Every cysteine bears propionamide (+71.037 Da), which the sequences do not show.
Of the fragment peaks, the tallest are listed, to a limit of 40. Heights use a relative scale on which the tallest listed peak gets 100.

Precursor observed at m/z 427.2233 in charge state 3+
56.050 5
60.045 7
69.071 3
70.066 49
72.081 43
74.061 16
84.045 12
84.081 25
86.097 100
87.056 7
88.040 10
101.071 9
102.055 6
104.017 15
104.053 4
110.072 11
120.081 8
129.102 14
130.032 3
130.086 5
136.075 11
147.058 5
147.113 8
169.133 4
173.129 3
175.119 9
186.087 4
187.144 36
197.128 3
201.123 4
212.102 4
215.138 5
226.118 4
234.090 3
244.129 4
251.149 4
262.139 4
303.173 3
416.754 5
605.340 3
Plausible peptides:
* TICSSVDKLDK (prob. 0.90)
Calculated monoisotopic mass: 1278.6490 Da
Backbone bonds with an ion: 3 of 10
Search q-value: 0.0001
Protein's organism: Homo sapiens
Precursor neutral mass: 1278.648 Da
Annotated peaks:
60.045,imm(S)
72.081,imm(V)
74.061,y1++
84.081,imm(K-NH3)
86.097,imm(L/I)
88.040,imm(D)
129.102,y1-H2O+
130.086,y1-NH3+
147.113,y1+
187.144,a2+
197.128,b2-H2O+
215.138,b2+
244.129,y2-H2O+
262.139,y2+

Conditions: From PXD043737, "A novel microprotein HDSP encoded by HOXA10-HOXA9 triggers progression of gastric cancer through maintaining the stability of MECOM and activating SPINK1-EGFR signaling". Sample from Homo sapiens. Proteins were separated by SDS-PAGE, and the band at the HDSP molecular weight or the anti-Flag immunoprecipitates were digested in-gel with trypsin. Analysis was nano-LC-MS/MS on a Q Exactive with a Mascot search against UniProt human. The protease used was trypsin. MS/MS on Q Exactive HF, fragmentation by HCD.